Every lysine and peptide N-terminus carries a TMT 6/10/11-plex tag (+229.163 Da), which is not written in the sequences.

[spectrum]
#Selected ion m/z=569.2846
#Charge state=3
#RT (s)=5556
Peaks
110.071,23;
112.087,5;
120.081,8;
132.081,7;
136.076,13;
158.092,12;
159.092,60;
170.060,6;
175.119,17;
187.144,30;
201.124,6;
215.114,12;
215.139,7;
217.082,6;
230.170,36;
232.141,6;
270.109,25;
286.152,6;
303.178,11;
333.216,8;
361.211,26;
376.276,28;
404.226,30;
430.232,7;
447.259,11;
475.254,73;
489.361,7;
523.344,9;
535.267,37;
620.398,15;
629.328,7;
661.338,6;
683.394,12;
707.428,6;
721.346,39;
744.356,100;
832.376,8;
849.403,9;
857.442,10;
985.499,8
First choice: MNPGDLQWMTAGR [0.99]
PTMs: only the fixed ones; Formula: C70[13C]4H117N20[15N]O21S2; Precursor error: +2.4 ppm; Explained intensity: 74%; Cleavages seen: 11 of 12; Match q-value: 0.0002; Protein match: Pirin (PIR, O00625); Species: Homo sapiens; Measured neutral mass: 1704.832 Da
What each peak is: {"b(5)": 744.356, "b(2)": 475.254, "W immonium": 159.092, "y(6)": 721.346, "y(5)": 535.267, "cleaved tag": 230.170, "y(4)": 404.226, "b(1)": 361.211, "internal PGD": 270.109, "y(1)": 175.119, "y(1)-NH3": 158.092, "y(2)-NH3": 215.114, "a(2)": 447.259, "y(3)": 303.178, "b(6)": 857.442, "y(7)": 849.403, "y(7)-NH3": 832.376, "a(1)": 333.216, "b(7)": 985.499, "b(4)": 629.328, "y(2)": 232.141, "y(3)-NH3": 286.152, "R-NH3 immonium": 112.087}

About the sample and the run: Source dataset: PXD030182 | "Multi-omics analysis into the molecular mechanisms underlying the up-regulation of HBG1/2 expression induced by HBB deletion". This one is from Homo sapiens. The sample: strain: HUDEP2; material: cells; mixed conditions: wild type and HBB knockout. The digestion used trypsin. Run on LTQ Orbitrap, fragmented with HCD.